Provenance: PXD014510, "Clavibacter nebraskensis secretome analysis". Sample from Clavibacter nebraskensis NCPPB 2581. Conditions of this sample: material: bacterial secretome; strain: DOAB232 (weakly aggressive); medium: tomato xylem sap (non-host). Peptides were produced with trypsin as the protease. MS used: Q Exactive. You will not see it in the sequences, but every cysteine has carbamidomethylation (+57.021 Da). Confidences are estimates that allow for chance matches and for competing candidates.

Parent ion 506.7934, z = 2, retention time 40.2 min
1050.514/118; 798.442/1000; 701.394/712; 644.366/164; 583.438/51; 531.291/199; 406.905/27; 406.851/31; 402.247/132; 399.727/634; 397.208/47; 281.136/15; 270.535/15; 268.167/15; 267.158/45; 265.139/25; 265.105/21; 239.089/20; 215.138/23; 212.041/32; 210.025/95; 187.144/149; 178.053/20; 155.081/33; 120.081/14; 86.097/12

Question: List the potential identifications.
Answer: TLPGLEIGGR - 0.99

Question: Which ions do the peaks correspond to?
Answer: 402.247 = y4, 531.291 = y5, 644.366 = y6, 701.394 = y7, 798.442 = y8, 399.727 = y8^2+, 215.138 = b2, 187.144 = a2, 155.081 = internal-PG, 268.167 = internal-LPG, 397.208 = internal-PGLE, 86.097 = L/I immonium